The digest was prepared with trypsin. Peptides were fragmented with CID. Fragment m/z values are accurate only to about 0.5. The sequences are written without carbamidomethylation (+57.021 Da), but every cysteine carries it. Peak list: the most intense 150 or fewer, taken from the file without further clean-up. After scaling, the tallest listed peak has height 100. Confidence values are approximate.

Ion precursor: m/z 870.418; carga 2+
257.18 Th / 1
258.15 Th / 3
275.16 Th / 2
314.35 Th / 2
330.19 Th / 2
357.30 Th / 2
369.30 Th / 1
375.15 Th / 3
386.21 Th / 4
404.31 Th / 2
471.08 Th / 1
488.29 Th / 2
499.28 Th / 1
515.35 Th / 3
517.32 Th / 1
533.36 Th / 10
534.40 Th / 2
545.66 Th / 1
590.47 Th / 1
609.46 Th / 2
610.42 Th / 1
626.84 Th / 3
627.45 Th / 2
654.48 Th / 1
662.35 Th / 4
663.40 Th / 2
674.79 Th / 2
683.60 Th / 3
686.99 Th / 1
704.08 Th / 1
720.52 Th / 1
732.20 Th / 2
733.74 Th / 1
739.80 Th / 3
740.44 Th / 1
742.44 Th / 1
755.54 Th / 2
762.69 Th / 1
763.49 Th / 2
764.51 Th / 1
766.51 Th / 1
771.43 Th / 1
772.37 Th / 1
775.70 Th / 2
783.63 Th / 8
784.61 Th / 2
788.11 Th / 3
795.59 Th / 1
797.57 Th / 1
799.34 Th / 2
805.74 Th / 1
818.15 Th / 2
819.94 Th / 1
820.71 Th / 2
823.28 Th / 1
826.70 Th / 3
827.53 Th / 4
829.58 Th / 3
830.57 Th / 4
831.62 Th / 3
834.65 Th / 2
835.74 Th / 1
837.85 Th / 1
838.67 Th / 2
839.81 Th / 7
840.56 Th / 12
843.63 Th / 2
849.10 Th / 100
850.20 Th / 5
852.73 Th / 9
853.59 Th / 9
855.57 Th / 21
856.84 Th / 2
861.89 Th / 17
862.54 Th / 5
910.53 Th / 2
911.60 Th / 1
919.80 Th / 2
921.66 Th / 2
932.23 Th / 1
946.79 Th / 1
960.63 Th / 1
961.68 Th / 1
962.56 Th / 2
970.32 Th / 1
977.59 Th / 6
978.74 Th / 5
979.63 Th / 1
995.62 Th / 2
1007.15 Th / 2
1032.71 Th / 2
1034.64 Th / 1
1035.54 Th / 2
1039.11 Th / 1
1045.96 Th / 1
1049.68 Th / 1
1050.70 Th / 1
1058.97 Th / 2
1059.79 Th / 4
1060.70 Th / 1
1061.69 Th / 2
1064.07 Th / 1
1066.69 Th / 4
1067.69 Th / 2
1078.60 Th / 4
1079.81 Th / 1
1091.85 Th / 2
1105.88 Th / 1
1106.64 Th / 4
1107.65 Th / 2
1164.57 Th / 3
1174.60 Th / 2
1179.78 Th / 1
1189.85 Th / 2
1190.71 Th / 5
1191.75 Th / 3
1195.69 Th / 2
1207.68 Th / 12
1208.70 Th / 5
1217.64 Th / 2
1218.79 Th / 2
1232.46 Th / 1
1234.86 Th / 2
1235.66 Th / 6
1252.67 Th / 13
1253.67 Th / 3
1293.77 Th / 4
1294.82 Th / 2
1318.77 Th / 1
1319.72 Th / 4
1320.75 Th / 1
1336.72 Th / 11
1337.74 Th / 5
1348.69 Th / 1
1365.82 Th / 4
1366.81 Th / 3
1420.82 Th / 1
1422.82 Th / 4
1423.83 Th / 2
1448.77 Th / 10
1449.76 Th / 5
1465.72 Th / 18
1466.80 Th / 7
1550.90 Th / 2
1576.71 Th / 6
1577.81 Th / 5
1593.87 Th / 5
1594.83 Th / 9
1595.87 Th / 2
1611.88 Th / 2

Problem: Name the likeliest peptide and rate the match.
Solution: (+43.01)-MSLIGERFTEEEQK (0.90)

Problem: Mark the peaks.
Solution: y3 = 404.31, y4 = 533.36, y5 = 662.35, y8 = 1066.69, y9 = 1195.69, y10 = 1252.67, y10(2+) = 626.84, y11 = 1365.82, y11(2+) = 683.60, y13(2+) = 783.63, b3 = 375.15, b4 = 488.29, b7 = 830.57, b8 = 977.59, b9 = 1078.60, b10 = 1207.68, b11 = 1336.72, b12 = 1465.72, b13 = 1593.87, y2-NH3 = 258.15, y3-H2O = 386.21, y4-H2O = 515.35, y10-NH3 = 1235.66, b3-H2O = 357.30, b10-NH3 = 1190.71, b11-NH3 = 1319.72, b12-NH3 = 1448.77, b13-NH3 = 1576.71, y4 iso1 = 534.40, y5 iso1 = 663.40, b7 iso1 = 831.62, b8 iso1 = 978.74, y8 iso1 = 1067.69, b10-NH3 iso1 = 1191.75, b10 iso1 = 1208.70, y10 iso1 = 1253.67, b11-NH3 iso1 = 1320.75, b11 iso1 = 1337.74, y11 iso1 = 1366.81, b12-NH3 iso1 = 1449.76, b12 iso1 = 1466.80, b13-NH3 iso1 = 1577.81

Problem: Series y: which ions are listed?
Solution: y3, y4, y5, y8, y9, y10, y11 and y13.

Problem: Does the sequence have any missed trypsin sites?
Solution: 1: after R7.